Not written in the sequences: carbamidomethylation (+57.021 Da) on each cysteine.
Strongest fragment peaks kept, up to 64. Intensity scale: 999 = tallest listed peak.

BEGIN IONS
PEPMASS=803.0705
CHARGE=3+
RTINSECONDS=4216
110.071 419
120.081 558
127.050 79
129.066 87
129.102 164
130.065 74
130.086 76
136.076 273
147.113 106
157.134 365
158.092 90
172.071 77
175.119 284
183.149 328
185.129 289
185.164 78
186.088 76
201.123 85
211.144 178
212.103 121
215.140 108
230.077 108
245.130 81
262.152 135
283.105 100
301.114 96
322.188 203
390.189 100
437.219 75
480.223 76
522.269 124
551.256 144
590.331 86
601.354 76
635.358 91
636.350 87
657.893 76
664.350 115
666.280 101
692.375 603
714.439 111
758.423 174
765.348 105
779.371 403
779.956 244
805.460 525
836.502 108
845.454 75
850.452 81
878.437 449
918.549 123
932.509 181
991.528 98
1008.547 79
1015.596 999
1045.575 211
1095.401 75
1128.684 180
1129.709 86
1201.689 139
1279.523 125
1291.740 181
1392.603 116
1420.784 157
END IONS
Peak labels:
Imm-H 110.071
Imm-F 120.081
Imm-Y 136.076
a2 157.134
y1-NH3 158.092
y1 175.119
internal LP-CO 183.149
b2 185.129
internal LP 211.144
y2 322.188
y4 522.269
y5 635.358
y6 692.375
y7 805.460
y8 918.549
y9 1015.596
y10 1128.684
b11 1279.523
y11 1291.740
b12 1392.603
y12 1420.784
Peptide: IAN[+0.9840]DSSFNHEYLPILGLAEFR
Posterior probability: 55%
Lower-ranked matches: IANDSSFN[+0.9840]HEYLPILGLAEFR, probability 40%
These differ only in where the modification sits.
Taxon: Oryctolagus cuniculus
Measured neutral mass: 2406.190 Da

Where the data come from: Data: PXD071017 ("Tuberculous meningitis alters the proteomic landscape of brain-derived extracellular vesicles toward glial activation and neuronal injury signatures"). The sample was sourced from Oryctolagus cuniculus. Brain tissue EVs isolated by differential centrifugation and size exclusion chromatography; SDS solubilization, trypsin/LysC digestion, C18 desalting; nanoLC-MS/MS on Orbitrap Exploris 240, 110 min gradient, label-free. The protease used was trypsin. Analysis was carried out on Orbitrap Exploris 240.